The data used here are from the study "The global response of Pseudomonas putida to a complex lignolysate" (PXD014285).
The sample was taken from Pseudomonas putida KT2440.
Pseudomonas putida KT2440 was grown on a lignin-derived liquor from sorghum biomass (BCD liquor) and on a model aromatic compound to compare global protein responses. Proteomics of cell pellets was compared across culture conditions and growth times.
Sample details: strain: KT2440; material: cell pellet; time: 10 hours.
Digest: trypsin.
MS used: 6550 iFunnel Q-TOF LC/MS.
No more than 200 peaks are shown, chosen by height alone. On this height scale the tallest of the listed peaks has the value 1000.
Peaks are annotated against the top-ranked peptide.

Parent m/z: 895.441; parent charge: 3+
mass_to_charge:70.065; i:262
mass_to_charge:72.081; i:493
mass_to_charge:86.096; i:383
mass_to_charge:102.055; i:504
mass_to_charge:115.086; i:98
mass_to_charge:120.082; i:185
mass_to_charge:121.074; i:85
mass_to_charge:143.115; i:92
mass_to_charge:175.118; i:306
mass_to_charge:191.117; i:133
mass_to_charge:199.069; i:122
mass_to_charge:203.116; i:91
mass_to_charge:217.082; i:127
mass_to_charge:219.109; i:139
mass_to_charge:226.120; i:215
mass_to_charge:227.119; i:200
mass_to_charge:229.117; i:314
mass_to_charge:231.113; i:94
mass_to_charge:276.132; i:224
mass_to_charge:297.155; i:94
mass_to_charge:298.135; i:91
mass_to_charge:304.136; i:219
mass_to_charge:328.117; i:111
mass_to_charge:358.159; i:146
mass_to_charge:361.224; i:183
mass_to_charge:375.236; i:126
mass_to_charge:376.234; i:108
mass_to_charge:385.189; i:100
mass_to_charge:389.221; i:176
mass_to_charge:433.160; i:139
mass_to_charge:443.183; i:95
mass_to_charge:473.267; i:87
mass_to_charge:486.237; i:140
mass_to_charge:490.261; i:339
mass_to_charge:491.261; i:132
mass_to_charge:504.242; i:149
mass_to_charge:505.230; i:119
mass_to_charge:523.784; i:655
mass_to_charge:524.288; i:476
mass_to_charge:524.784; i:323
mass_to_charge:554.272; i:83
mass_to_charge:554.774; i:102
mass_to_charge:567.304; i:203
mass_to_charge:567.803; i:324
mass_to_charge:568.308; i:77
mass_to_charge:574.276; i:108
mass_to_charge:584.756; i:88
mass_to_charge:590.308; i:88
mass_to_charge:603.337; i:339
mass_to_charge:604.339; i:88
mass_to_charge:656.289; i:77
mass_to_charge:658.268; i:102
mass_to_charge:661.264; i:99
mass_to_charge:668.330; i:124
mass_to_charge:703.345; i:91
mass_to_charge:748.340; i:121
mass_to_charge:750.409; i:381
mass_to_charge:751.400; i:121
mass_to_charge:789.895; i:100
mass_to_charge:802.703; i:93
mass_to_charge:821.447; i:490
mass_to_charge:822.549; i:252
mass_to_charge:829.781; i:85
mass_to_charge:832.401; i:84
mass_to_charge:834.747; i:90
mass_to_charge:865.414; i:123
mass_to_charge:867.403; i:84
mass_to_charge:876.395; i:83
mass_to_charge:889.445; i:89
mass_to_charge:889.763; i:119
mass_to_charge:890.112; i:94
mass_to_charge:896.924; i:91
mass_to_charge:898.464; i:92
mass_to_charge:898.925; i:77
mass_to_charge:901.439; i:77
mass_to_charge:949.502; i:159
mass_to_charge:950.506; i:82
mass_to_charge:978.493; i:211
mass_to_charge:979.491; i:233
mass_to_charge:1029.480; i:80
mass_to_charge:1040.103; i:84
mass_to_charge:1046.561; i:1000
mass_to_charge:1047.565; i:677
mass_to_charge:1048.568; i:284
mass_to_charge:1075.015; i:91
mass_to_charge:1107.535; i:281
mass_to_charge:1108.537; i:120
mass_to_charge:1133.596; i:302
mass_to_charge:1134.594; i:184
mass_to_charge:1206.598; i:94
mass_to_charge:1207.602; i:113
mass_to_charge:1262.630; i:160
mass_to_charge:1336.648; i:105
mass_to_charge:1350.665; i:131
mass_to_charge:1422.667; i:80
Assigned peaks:
mz,ion
175.118,y1
375.236,y3
490.261,y4
603.337,y5
750.409,y6
821.447,y7
949.502,y8
1046.561,y9
523.784,y9++
1133.596,y10
567.304,y10++
1262.630,y11
219.109,b2
276.132,b3
389.221,b4
504.242,b5
865.414,b8
978.493,b9
1107.535,b10
1206.598,b11
1422.667,b13
901.439,y16-H2O++
486.237,b5-H2O
191.117,a2
361.224,a4
889.445,precursor-H2O+++
889.763,precursor-NH3+++
199.069,internal ES-H2O
217.082,internal ES
226.120,internal PQ
229.117,internal ID
297.155,internal PQA
358.159,internal DIE
505.230,internal FDIE
70.065,imm(P)
72.081,imm(V)
86.096,imm(L/I)
102.055,imm(E)
120.082,imm(F)
491.261,y4 isotope
524.288,y9++ isotope
604.339,y5 isotope
950.506,y8 isotope
979.491,b9 isotope
1047.565,y9 isotope
1048.568,y9 2nd isotope
1108.537,b10 isotope
1134.594,y10 isotope
1207.602,b11 isotope
Match: FAGIDVFDIEVESESPQAFIDTVR (fairly confident, 90%)
Modifications: none | Elemental formula: C121H182N28O41 | Theoretical neutral mass: 2683.3017 Da | Cleavages seen: 18 of 23 | Neutral mass: 2683.301 Da